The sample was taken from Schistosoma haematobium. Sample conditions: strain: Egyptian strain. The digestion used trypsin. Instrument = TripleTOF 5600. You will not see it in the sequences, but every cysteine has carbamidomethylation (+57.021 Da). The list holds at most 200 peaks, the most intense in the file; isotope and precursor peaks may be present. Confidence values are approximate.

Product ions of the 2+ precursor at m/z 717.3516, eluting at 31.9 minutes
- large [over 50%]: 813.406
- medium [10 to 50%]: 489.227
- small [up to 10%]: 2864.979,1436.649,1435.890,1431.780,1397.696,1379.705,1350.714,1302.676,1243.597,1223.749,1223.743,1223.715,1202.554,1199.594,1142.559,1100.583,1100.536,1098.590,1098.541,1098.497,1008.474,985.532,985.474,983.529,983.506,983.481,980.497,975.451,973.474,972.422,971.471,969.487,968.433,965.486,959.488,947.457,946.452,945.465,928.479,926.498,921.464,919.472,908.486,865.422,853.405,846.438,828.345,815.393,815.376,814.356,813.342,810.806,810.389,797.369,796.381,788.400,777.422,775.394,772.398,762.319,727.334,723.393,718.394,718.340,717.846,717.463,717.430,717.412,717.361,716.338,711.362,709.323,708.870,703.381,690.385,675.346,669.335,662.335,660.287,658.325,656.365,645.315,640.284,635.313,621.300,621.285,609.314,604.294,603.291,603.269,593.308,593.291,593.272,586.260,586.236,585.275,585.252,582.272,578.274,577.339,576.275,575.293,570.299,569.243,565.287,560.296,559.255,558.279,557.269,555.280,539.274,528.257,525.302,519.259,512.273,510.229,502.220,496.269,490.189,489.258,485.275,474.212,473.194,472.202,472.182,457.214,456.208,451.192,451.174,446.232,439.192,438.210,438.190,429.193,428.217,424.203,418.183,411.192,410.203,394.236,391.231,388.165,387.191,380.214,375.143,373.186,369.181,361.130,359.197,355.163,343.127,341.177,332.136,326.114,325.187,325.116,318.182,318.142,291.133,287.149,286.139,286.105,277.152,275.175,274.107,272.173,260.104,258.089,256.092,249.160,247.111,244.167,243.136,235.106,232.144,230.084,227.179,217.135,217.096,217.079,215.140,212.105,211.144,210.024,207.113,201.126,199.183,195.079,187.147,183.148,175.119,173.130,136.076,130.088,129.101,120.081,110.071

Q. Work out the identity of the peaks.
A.
175.119,y1 +R
232.144,y2 +G
489.227,y4 +PC
603.269,y5 +N
813.406,y7 +PL
926.498,y8 +L
983.506,y9 +G
1098.541,y10 +D
1199.594,y11 +T
235.106,b2 +FS
451.174,b4 +TD
621.285,b6 +GL
945.465,b9 +PLN
1202.554,b11 +PC
375.143,y3-NH3
472.202,y4-NH3
586.236,y5-NH3
796.381,y7-NH3
217.096,b2-H2O
318.142,b3-H2O
490.189,b5-H2O
207.113,a2
593.291,a6
183.148,int. LP-CO
211.144,int. LP
212.105,int. NP
258.089,int. PC
286.139,int. DGL
325.187,int. PLN
387.191,int. TDGL
582.272,int. PLNPC
120.081,immonium F

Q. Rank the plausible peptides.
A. FSTDGLPLNPCGR (99%)

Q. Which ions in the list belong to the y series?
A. y1, y2, y4, y5, y7, y8, y9, y10 and y11.

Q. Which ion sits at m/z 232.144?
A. The peak at m/z 232.144 belongs to y2, i.e. the last 2 residues (GR), charge 1+.

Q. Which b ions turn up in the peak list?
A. b2, b4, b6, b9 and b11.

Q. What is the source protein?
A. ADP-ribose pyrophosphatase, mitochondrial, variant 3 (NUDT9_1, A0A922IT13), residues 122 to 134; the same sequence is also encoded elsewhere (other genes: 1).